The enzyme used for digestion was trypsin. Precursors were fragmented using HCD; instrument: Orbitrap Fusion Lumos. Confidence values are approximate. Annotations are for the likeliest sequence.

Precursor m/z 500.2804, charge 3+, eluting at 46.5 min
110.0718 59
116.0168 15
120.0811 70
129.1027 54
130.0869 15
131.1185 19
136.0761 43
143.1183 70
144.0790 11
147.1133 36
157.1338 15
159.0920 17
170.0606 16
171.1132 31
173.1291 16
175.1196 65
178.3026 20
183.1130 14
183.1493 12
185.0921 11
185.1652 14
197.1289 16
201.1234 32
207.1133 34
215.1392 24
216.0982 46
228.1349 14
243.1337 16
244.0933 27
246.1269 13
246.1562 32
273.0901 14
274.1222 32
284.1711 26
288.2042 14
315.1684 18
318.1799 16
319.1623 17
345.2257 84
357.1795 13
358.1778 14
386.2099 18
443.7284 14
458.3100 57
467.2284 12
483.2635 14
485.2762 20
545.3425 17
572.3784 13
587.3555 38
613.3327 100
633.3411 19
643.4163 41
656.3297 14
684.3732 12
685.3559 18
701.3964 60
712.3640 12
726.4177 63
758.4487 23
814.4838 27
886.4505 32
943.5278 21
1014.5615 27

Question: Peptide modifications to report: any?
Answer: No.

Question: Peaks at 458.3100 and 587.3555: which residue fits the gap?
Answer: Observed difference: 129.0455. Matching residue: glutamate (E). Residue mass: 129.0426.

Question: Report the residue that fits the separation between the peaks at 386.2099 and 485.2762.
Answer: The spacing of 99.0663 matches valine (V), whose residue mass is 99.0684.

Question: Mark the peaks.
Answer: 175.1196: y1 +R, 246.1562: y2 +A, 345.2257: y3 +V, 458.3100: y4 +L, 587.3555: y5 +E, 701.3964: y6 +N, 814.4838: y7 +L, 943.5278: y8 +E, 1014.5615: y9 +A, 171.1132: b2 +AV, 386.2099: b4 +TN, 485.2762: b5 +V, 685.3559: b7 +AE, 684.3732: y6-17, 143.1183: a2, 315.1684: VTN internal, 357.1795: ELN internal

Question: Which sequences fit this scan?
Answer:
1. AVTNVAELNELVAR (near certain)

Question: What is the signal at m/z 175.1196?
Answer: m/z 175.1196, ion y1, the last residue (R), charge 1+.